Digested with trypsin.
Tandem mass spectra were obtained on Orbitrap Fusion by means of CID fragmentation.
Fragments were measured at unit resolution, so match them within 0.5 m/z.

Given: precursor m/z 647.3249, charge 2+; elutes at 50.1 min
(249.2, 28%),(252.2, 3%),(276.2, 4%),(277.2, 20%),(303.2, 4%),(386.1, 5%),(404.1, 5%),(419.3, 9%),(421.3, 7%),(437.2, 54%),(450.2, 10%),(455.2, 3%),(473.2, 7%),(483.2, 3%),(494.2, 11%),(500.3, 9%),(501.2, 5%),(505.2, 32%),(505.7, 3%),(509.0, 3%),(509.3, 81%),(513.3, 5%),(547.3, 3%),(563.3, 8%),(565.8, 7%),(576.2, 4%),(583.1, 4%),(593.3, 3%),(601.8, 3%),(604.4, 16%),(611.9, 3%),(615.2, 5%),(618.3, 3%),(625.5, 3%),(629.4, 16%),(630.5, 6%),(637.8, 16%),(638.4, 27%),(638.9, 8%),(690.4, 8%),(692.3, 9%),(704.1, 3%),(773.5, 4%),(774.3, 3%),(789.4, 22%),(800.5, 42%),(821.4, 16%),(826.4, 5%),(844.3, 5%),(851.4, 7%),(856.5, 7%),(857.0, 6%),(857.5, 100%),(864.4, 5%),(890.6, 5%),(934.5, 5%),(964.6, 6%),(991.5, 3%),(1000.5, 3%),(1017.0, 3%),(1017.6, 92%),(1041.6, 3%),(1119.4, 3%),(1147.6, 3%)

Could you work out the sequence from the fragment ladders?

Neutral mass 1292.635 Da (precursor m/z 647.3249, 2+).

y ladder as read from the C-terminus, with water plus a proton (19.018) as the base:
y2 276.2: +257.2 = maybe A + W, or C(+57.02) + P, or E + K/Q, or R + T; order not shown
y4 505.2: +229.0 = maybe D + N, or K/Q + T; order not shown
y5 604.4: +99.2 = V
y7 800.5: +196.1 = maybe P + V; order not shown
y8 857.5: +57.0 = G
y9 1017.6: +160.1 = C(+57.02)
From the final y ion to the whole peptide (MH+): 276.0 = maybe E + F, or E + M(+15.99), or L/I + Y; order not shown

b series (read from the N-terminus; start 1.007, a proton):
b2 277.2: +276.2 = maybe E + F, or E + M(+15.99), or L/I + Y; order not shown
b3 437.2: +160.0 = C(+57.02)
b4 494.2: +57.0 = G
b6 690.4: +196.2 = maybe P + V; order not shown
b7 789.4: +99.0 = V
b8 890.6: +101.2 = T
b10 1147.6: +257.0 = maybe A + W, or C(+57.02) + P, or E + K/Q, or R + T; order not shown
MH+ - H2O - last b ion: 128.0 = K/Q

From b 890.6, y 276.2 and the neutral mass: 127.8 = K/Q
From b 1147.6, y 276.2 and the neutral mass: 129.2 = E

Combined: [276.2 Da]C(cam)G[196.2 Da]VT(K/Q)E(K/Q). These steps give only the mass of each gap.

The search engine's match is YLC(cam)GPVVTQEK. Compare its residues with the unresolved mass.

YL accounts for the 276.2 gap (calc. 276.147).
PV accounts for the 196.2 gap (calc. 196.121).
Its calculated mass is 1292.643 Da, and the precursor gives 1292.635.

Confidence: very strong
Peak identities: 276.2 (y2); 505.2 (y4); 604.4 (y5); 800.5 (y7); 857.5 (y8); 1017.6 (y9); 509.3 (y9(2+)); 565.8 (y10(2+)); 277.2 (b2); 437.2 (b3); 494.2 (b4); 690.4 (b6); 789.4 (b7); 890.6 (b8); 1147.6 (b10); 500.3 (y9-H2O(2+)); 419.3 (b3-H2O); 249.2 (a2); 563.3 (a5); 638.4 (p-H2O(2+))